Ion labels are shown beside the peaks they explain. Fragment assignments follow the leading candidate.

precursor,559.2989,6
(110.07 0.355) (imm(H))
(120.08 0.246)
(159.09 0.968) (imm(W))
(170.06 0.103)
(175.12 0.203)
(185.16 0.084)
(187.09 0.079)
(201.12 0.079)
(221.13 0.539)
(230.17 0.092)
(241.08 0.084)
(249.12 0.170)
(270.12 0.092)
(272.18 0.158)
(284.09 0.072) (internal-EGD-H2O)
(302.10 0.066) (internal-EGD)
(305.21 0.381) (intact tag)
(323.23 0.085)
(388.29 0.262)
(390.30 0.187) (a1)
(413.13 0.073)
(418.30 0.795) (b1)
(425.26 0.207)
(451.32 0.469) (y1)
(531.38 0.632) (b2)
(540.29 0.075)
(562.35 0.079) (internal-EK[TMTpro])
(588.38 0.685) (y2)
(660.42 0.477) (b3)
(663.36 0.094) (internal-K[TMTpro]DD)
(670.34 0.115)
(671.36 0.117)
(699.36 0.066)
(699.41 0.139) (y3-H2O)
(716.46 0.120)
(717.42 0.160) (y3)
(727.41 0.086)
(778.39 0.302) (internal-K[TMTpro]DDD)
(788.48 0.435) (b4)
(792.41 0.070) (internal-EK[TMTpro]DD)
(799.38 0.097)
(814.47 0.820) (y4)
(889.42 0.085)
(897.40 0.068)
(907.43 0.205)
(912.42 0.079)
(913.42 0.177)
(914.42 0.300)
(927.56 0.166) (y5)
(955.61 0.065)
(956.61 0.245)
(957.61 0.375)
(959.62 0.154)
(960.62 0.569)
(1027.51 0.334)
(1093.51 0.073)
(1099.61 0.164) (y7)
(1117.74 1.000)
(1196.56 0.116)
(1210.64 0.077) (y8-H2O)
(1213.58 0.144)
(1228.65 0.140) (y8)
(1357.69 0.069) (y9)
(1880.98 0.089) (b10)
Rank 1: [TMTpro]-LLEQWEK[TMTpro]DDDIEEGDLPEHK[TMTpro]
Confidence: secure, 99%
Modified residues: a TMTpro tag on the N-terminus, a TMTpro tag on K7 and a TMTpro tag on K20; Elemental formula: C130[13C]21H235N29[15N]6O49; Explained intensity: 52%; From protein: LRP chaperone MESD (Mesd, Q5U2R7); Taxon: Rattus norvegicus; Observed mass: 3349.750 Da

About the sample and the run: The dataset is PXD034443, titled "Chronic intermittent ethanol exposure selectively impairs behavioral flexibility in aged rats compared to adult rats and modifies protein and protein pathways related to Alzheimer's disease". This sample is of Rattus norvegicus origin. The sample: material: hippocampus; time: aged (70 weeks old at start); tmt mix: ethanol gavage and water gavage rats; fraction: 20. Cleavage enzyme: trypsin. MS instrument: Q Exactive HF.